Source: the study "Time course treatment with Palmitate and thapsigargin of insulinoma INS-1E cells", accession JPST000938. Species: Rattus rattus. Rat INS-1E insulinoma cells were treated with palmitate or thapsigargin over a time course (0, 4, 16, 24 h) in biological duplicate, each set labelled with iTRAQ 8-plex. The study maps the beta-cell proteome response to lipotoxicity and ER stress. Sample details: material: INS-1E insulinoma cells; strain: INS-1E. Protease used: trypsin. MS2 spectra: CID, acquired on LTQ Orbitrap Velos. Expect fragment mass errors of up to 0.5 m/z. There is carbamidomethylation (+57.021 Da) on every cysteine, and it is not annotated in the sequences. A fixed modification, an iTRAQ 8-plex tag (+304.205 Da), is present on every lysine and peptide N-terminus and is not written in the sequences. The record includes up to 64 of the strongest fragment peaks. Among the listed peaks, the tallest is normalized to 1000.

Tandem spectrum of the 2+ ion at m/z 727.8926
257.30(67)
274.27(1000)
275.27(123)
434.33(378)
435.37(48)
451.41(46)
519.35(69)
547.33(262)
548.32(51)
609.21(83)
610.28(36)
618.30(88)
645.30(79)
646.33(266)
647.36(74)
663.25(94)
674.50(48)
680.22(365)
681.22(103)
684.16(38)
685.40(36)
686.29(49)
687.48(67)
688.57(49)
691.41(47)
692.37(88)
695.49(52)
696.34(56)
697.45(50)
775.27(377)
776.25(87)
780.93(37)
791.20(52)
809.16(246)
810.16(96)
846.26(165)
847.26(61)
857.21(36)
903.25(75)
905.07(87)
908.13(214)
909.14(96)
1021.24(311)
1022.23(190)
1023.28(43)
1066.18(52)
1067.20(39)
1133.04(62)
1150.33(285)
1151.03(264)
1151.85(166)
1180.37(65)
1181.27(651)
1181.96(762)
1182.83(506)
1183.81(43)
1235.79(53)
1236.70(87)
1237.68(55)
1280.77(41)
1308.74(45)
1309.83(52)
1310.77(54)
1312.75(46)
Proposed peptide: ELVEAGYDVR
Confidence: 0.99
PTMs: only the fixed ones; Elemental formula: C57[13C]7H103N16[15N]O21; Precursor error: -0.9 ppm; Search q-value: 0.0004; Observed mass: 1453.771 Da; Order not fixed by the main ion series: Y7-D8, V9-R10
Peak assignments:
- 274.27: y2
- 434.33: b1
- 435.37: b1 M+1
- 519.35: a2
- 547.33: b2
- 548.32: b2 M+1
- 609.21: y5
- 610.28: y5 M+1
- 618.30: a3
- 646.33: b3
- 647.36: b3 M+1
- 663.25: y6-NH3
- 680.22: y6
- 681.22: y6 M+1
- 775.27: b4
- 776.25: b4 M+1
- 791.20: y7-H2O
- 809.16: y7
- 810.16: y7 M+1
- 846.26: b5
- 847.26: b5 M+1
- 903.25: b6
- 908.13: y8
- 909.14: y8 M+1
- 1021.24: y9
- 1022.23: y9 M+1
- 1181.27: b8